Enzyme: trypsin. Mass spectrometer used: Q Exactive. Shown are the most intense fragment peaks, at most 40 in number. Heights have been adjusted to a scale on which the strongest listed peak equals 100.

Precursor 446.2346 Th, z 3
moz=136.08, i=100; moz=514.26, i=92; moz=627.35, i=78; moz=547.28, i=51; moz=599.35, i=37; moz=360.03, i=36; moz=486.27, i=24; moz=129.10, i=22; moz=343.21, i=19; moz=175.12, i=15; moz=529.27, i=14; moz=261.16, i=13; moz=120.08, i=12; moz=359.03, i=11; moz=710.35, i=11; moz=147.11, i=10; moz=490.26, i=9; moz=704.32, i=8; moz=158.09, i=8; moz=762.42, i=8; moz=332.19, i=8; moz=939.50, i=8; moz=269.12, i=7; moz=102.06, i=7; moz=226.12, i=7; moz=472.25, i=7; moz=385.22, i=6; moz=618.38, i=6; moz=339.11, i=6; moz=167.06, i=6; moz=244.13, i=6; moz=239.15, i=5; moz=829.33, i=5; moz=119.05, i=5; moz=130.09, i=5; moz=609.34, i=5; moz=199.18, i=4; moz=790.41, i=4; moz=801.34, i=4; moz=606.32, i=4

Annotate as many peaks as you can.
147.11 -> y1+ +K | 261.16 -> y2+ +N | 332.19 -> y3+ +A | 490.26 -> y5+ +GT | 547.28 -> y6+ +G | 710.35 -> y7+ +Y | 385.22 -> b3+ +VRE | 514.26 -> b4+ +E | 627.35 -> b5+ +L | 790.41 -> b6+ +Y | 129.10 -> y1-H2O+ | 130.09 -> y1-NH3+ | 244.13 -> y2-NH3+ | 472.25 -> y5-H2O+ | 529.27 -> y6-H2O+ | 239.15 -> b2-NH3+ | 609.34 -> b5-H2O+ | 486.27 -> a4+ | 599.35 -> a5+ | 762.42 -> a6+ | 102.06 -> imm(E) | 136.08 -> imm(Y)

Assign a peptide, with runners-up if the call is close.
VREELYGGTANK - 99%

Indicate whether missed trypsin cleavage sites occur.
Missed cleavage count: 1; located after R2.

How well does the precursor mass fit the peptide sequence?
Using the theoretical m/z of 446.2334, one obtains an error of +2.8 ppm.

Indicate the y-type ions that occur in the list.
y1, y2, y3, y5, y6 and y7.